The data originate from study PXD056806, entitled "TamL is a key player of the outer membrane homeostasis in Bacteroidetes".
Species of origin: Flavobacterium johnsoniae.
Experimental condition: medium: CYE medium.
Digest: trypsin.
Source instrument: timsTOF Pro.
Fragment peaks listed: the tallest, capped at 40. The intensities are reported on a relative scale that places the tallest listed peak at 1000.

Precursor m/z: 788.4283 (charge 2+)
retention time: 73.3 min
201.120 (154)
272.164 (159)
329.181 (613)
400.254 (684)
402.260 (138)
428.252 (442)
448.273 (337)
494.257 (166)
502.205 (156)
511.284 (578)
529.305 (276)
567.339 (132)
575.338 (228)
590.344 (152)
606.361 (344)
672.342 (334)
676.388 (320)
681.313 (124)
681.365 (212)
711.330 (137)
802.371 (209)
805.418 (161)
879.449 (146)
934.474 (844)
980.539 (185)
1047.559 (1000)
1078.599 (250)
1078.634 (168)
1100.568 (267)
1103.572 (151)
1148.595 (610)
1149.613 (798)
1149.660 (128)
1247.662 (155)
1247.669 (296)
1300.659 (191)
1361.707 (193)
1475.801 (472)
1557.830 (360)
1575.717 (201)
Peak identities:
329.181: b3
400.254: a4
428.252: b4
448.273: y4
511.284: b5-H2O
529.305: b5
676.388: y6
681.365: y12 2+
805.418: y7
934.474: y8
1047.559: y9
1148.595: y10
1247.669: y11
1361.707: y12
First choice: TINVTLEEDLSTLK (prob. 0.99)
Modified residues: none
Chemical formula: C68H118N16O26
Explained intensity: 53%
Bonds covered: 8 of 13
From protein: TonB-linked outer membrane protein, SusC/RagA family (SAMN05444388_11739, A0A1M5VFT2)
Position in protein: 97-110
Observed mass: 1574.842 Da